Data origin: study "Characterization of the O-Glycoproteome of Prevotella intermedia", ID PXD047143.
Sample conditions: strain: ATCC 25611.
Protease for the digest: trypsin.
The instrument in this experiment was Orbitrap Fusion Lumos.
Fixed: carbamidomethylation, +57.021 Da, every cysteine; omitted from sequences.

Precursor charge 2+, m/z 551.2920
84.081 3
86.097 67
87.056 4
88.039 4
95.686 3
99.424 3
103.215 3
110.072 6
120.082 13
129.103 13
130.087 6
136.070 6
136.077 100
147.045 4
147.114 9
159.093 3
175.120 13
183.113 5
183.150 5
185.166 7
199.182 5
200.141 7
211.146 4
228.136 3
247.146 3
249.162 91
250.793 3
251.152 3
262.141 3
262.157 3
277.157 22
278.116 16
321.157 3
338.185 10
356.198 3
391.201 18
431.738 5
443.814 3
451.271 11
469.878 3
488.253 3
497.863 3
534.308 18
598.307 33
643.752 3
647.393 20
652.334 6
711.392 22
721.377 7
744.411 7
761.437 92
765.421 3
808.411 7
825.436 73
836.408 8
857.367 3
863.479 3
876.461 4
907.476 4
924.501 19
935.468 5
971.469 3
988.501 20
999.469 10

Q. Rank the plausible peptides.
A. LYNIM(+15.99)IYR
Confidence in the match: 0.99

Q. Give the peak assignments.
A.
175.120: y1
338.185: y2
451.271: y3
598.307: y4
711.392: y5
356.198: y5^2+
825.436: y6
988.501: y7
277.157: b2
391.201: b3
321.157: y2-NH3
534.308: y4-CH4SO
647.393: y5-CH4SO
761.437: y6-CH4SO
808.411: y6-NH3
924.501: y7-CH4SO
971.469: y7-NH3
863.479: b7-CH4SO
249.162: a2
200.141: NI-CO internal
228.136: NI internal
278.116: YN internal
86.097: imm. L/I
87.056: imm. N
136.077: imm. Y

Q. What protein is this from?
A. Membrane protein, putative (PI172_0696, A0AAD1BGX9), residues 181 to 188; the same sequence is also encoded elsewhere (other genes: 13).

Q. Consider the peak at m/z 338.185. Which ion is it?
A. At m/z 338.185: y2, corresponding to the last 2 residues (YR), charge 1+.

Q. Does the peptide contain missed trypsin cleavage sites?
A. No.